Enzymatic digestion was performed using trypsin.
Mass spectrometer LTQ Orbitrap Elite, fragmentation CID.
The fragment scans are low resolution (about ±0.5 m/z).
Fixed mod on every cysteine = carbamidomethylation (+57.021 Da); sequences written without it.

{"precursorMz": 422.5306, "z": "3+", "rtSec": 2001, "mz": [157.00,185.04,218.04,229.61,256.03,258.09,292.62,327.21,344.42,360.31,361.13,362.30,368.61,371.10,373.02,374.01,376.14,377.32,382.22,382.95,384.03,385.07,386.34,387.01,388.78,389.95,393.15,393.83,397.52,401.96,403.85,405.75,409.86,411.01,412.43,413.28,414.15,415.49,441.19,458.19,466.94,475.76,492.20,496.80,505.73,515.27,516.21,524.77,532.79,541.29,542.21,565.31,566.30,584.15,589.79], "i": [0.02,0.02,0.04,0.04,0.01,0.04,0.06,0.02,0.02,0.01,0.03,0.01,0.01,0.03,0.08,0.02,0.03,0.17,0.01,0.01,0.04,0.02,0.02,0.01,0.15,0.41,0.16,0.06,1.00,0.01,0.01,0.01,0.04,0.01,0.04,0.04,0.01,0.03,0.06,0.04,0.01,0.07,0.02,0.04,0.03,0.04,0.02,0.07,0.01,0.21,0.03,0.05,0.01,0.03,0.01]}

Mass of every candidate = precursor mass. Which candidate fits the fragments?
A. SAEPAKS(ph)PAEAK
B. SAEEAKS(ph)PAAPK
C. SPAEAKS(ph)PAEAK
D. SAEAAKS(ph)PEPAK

Option C. Series b and y, matched ions: 11 for A, 4 for B, 15 for C and 5 for D.

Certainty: high, 99%
Identified fragments: 389.95 precursor-H3PO4 3+ | 541.29 y10 2+ | 524.77 b10 2+ | 475.76 b10-H3PO4 2+ | 441.19 y8 2+ | 218.04 y2 | 515.27 y5 | 505.73 y9 2+ | 185.04 b2